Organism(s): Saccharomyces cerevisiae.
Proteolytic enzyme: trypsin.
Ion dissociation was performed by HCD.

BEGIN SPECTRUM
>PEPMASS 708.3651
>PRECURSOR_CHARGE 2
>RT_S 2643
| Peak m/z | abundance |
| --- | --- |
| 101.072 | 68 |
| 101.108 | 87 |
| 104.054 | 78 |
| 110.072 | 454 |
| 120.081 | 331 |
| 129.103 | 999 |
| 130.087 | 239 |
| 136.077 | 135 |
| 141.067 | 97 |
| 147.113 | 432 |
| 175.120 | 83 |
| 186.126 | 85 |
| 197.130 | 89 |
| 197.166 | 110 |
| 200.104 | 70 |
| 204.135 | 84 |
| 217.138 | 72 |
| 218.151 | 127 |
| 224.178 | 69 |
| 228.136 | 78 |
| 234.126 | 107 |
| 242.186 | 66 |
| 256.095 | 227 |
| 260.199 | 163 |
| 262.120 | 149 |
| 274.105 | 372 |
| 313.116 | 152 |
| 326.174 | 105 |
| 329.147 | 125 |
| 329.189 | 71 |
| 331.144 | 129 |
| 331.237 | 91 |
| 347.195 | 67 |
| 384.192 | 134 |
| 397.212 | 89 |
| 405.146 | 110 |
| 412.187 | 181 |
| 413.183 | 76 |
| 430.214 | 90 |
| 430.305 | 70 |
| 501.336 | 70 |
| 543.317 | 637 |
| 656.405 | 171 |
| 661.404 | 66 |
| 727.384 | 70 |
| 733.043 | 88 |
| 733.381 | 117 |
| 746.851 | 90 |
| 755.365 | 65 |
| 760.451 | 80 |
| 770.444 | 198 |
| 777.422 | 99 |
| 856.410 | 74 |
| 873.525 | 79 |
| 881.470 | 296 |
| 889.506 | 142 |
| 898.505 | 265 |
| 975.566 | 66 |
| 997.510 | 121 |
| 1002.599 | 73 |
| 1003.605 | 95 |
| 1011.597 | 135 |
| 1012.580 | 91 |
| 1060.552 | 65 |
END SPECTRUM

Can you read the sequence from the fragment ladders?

The precursor appears at m/z 708.3651 with charge 2+; its neutral mass is 1414.716 Da.

The y-ion series, read from the C-terminus, with a start of 19.018 (water plus a proton):
y1 147.113: +128.095 = K
y2 218.151: +71.038 = A
y3 347.195: +129.044 = E
y5 543.317: +196.122 = a gap (could be P + V, in either order)
y6 656.405: +113.088 = L/I
y7 770.444: +114.039 = N
y8 898.505: +128.061 = Q
y9 1011.597: +113.092 = L/I
Gap between the last y ion and the whole peptide (MH+): 404.13 = an unread stretch

With a proton (1.007) as the starting point, the b ladder from the N-terminus reads:
b ion 274.105: +273.098 = a gap (could be S + W, in either order)
b ion 405.146: +131.041 = M

So far the sequence reads (273.098 Da)MLQNL(196.122 Da)EAK, with masses in place of the unread parts. L stands for leucine or isoleucine, which have the same mass.

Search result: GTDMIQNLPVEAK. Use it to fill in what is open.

GTD accounts for the 273.098 gap (calc. 273.096).
PV accounts for the 196.122 gap (calc. 196.121).
The peptide's calculated mass is 1414.713 Da.

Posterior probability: 99%
Fragment assignments: 101.072 Q immonium | 101.108 K immonium | 104.054 M immonium | 129.103 y1-18 | 130.087 y1-17 | 141.067 b2-18 | 147.113 y1 | 218.151 y2 | 256.095 b3-18 | 274.105 b3 | 326.174 internal PVE | 347.195 y3 | 397.212 internal PVEA | 405.146 b4 | 543.317 y5 | 656.405 y6 | 770.444 y7 | 881.470 y8-17 | 898.505 y8 | 1011.597 y9